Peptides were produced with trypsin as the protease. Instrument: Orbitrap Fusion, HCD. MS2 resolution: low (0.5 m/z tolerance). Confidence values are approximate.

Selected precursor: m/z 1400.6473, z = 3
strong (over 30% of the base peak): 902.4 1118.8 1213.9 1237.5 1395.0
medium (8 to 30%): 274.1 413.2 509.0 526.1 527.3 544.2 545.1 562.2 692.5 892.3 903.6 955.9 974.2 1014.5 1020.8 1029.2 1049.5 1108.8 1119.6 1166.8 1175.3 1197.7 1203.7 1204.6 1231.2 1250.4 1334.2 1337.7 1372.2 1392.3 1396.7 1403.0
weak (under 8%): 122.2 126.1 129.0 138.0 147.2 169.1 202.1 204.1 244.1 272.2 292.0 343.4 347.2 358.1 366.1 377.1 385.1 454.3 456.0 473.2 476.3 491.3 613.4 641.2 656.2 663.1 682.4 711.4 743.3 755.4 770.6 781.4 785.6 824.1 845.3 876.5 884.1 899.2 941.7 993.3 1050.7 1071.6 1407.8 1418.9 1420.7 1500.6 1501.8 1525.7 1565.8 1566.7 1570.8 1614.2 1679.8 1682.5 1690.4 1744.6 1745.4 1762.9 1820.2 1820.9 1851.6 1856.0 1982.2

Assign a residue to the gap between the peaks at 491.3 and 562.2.
The observed gap, 70.9, agrees with the residue mass of alanine (A), 71.0.

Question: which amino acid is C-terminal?
The residue is lysine (K).

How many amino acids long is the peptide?
It has 39 residues.

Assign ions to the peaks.
129.0 is y1-H2O, 147.2 is y1, 202.1 is b2, 347.2 is y3, 358.1 is b4-H2O, 473.2 is b5-H2O, 476.3 is y4, 491.3 is b5, 544.2 is b6-H2O, 545.1 is b6-NH3, 562.2 is b6, 641.2 is b7-H2O, 692.5 is y6, 845.3 is b9, 892.3 is y16^2+ or b25^3+, 902.4 is y8, 903.6 is y8 13C, 955.9 is y17^2+, 974.2 is b10 or b19-H2O^2+, 1020.8 is y18^2+, 1049.5 is y9, 1050.7 is y9 13C, 1118.8 is y20^2+, 1175.3 is y21^2+, 1213.9 is y33^3+, 1237.5 is y34^3+, 1395.0 is p-H2O^3+, 1418.9 is y25^2+, 1525.7 is y14, 1570.8 is y28^2+, 1614.2 is y29^2+

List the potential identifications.
SNSSDAPGEESSSETEKEIPVEQKEGAFSNFPISEETVK
Conf.: 99%
Other candidates: none close

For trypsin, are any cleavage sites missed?
2 missed, following K17 and K24.

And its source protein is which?
Nucleolar RNA helicase 2 (Ddx21, Q9JIK5), residues 233 to 271.

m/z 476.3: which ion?
Ion: y4. m/z: 476.3. Corresponds to the last 4 residues (ETVK), charge 1+.

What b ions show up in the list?
b2, b5, b6 and b9.